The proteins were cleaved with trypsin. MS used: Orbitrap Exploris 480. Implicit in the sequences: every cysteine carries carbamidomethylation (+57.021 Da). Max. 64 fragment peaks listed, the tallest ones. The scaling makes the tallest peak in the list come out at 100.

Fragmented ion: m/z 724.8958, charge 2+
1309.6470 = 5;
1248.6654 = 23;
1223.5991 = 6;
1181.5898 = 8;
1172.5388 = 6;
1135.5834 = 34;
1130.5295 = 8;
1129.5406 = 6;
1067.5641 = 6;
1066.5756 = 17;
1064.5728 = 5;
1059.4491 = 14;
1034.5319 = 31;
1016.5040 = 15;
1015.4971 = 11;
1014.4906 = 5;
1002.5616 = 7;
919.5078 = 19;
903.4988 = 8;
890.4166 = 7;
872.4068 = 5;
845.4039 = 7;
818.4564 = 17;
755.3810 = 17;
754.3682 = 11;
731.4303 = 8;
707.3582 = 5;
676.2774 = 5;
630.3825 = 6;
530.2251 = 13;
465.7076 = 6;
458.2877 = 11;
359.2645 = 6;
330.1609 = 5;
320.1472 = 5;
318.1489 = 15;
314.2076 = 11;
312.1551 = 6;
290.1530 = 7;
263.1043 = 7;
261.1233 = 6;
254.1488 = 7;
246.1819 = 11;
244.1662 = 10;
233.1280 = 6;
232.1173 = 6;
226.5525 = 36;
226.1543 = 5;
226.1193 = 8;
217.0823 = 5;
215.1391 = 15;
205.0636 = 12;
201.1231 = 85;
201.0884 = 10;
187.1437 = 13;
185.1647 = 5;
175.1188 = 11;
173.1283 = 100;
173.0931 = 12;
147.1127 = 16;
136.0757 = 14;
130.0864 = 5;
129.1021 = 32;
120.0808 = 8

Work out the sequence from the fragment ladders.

Given a precursor m/z of 724.8958 and a charge of 2+, the neutral mass equals 1447.777 Da.

Reading the y ions from the C-terminus, with water plus a proton (19.018) as the start:
y1 147.1127: +128.0949 = K
y2 246.1819: +99.0692 = V
y3 359.2645: +113.0826 = L/I
y? 630.3825: +271.1180 = a gap, perhaps D + R
y? 731.4303: +101.0478 = T
y? 818.4564: +87.0261 = S
y? 919.5078: +101.0514 = T
y? 1034.5319: +115.0241 = D
y? 1135.5834: +101.0515 = T
y? 1248.6654: +113.0820 = L/I
Delta (MH+ - last y): 200.12 = a gap, perhaps L/I + S, or T + V

b ladder, read from the N-terminal end, beginning with a proton (1.007):
b2 201.1231: +200.1158 = a gap, perhaps L/I + S, or T + V
b3 314.2076: +113.0845 = L/I

From these steps alone: <gap 200.1158>LTDTST<gap 271.1180>LVK. L = Leu or Ile.

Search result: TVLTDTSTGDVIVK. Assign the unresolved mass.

200.1158 Da is TV, whose residues add up to 200.116.
271.1180 Da is GDV, whose residues add up to 271.117.
Whole peptide: calculated 1447.777 Da, measured 1447.777.

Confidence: 99%
Annotated peaks:
mz,ion
173.1283,a2
201.1231,b2
1135.5834,y11
129.1021,y1-H2O
1034.5319,y10
1248.6654,y12
919.5078,y9
818.4564,y8
147.1127,y1
215.1391,internal-LT
187.1437,internal-LT-CO
314.2076,b3
246.1819,y2
731.4303,y7
359.2645,y3
630.3825,y6
217.0823,internal-TD
130.0864,y1-NH3